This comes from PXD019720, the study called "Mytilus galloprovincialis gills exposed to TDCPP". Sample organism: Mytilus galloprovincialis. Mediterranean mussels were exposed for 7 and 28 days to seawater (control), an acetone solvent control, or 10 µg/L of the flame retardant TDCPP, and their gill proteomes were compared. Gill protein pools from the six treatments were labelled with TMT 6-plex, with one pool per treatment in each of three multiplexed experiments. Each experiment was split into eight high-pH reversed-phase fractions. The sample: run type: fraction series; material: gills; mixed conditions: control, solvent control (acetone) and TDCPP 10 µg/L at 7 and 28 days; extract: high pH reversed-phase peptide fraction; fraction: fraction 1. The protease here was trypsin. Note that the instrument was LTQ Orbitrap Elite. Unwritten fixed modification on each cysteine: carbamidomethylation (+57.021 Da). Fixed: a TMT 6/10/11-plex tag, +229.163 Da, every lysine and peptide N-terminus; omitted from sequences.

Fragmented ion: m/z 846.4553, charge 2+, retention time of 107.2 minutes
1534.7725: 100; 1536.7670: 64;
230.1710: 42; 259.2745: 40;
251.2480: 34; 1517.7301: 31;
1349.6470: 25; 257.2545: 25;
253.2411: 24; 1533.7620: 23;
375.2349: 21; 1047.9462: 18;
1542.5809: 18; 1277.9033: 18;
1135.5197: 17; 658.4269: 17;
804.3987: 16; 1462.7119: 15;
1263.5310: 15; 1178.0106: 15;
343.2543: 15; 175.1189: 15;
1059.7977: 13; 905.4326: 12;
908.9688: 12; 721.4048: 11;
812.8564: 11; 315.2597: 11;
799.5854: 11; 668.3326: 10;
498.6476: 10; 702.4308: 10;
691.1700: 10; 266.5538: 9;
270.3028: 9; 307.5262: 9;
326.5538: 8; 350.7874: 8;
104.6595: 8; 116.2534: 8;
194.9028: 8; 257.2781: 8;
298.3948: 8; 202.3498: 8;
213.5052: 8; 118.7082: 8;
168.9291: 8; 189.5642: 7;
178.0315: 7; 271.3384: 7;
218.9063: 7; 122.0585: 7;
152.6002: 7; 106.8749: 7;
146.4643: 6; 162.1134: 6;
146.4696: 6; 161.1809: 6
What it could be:
* LTITETQGEDISR (0.99)
Mods: only the fixed ones
Elemental formula: C68[13C]4H123N18[15N]O27
Calculated mass: 1690.8940 Da
Precursor mass error: +1.2 ppm
Matched intensity: 19%
Cleavages seen: 6 of 12
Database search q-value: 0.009
Order not fixed by the main ion series: T2-I3, T6-D10, I11-S12
Peaks accounted for: y1 at 175.12; y3 at 375.23; y8 at 905.43; y10 at 1135.52; y12 at 1349.65; b1 at 343.25; b4 at 658.43; a1 at 315.26; whole tag at 230.17